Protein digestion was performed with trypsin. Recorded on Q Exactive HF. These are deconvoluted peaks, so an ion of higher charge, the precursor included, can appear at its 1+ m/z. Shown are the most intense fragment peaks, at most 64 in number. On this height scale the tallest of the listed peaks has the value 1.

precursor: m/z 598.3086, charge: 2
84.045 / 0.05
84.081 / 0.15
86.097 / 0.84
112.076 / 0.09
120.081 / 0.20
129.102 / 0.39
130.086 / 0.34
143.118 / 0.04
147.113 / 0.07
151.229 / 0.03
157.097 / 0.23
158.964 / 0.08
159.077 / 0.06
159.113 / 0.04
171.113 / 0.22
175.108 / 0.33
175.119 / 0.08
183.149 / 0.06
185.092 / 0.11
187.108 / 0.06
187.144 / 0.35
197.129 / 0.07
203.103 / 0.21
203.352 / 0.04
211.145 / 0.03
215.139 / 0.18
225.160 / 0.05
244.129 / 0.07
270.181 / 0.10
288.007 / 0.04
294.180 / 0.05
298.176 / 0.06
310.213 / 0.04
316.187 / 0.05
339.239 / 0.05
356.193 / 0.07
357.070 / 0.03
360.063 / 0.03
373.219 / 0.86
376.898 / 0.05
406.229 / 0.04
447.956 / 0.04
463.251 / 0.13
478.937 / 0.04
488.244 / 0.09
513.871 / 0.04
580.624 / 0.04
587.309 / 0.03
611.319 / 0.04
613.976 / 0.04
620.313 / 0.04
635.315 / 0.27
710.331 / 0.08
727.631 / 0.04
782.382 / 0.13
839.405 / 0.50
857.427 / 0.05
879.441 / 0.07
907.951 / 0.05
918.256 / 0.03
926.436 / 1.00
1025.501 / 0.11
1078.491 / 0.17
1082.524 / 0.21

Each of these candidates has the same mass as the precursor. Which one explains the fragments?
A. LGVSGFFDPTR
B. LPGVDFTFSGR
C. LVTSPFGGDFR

Option A: LGVSGFFDPTR. b and y ions matched to peaks: 11 for A, 3 for B and 2 for C.

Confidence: 99%
Marked peaks:
- 926.44: y8
- 373.22: y3
- 86.10: imm(L/I)
- 839.41: y7
- 129.10: int(GV-CO)
- 635.32: y5
- 157.10: int(GV)
- 171.11: b2
- 1082.52: y10
- 120.08: imm(F)
- 782.38: y6
- 1025.50: y9
- 270.18: b3
- 488.24: y4
- 175.12: y1
- 244.13: int(GVS)
- 356.19: y3-NH3
- 187.11: int(VS)
- 159.11: int(VS-CO)
- 143.12: a2